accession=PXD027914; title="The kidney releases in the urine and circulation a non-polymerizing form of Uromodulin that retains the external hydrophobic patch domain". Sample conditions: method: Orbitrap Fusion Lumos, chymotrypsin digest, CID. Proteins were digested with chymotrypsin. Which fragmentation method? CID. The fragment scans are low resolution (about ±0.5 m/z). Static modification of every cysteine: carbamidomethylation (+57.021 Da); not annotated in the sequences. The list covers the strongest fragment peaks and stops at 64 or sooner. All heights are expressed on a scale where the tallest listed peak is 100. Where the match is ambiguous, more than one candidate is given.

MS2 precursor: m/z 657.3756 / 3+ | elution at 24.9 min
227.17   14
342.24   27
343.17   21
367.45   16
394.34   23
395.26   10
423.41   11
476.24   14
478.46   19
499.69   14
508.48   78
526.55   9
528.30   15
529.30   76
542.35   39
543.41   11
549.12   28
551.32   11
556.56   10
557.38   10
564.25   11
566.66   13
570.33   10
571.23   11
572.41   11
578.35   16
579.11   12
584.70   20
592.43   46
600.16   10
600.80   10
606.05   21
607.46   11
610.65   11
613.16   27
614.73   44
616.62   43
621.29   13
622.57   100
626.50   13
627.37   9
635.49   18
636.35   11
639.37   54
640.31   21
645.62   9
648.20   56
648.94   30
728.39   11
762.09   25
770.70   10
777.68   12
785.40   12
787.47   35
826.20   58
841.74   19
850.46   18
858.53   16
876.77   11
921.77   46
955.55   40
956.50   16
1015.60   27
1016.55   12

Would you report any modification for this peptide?
No, none to report.

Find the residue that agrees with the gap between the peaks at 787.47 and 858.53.
Taking the difference yields 71.06, in agreement with alanine (A), residue mass 71.04.

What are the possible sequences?
KCKVSNKGLPAPIEKTIS, probability 0.99

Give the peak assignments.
[(394.34, "y7^2"), (423.41, "b7^2"), (478.46, "y9^2"), (508.48, "b9^2"), (592.43, "b11^2"), (614.73, "y17^3"), (622.57, "b17^3"), (762.09, "b14^2"), (777.68, "y15^2"), (787.47, "y7"), (826.20, "b15^2"), (841.74, "y16^2"), (858.53, "y8"), (876.77, "b16^2"), (921.77, "y17^2"), (955.55, "y9"), (956.50, "y9 M+1"), (1015.60, "b9"), (1016.55, "b9 M+1")]

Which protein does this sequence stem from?
Immunoglobulin heavy constant gamma 2 (IGHG2, P01859), residues 199 to 216.

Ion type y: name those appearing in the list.
y7, y8, y9, y15, y16 and y17.

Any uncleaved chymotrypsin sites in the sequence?
Missed cleavages: none.

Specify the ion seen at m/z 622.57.
At m/z 622.57 the ion is b17^3, which denotes the first 17 residues (KCKVSNKGLPAPIEKTI), charge 3+.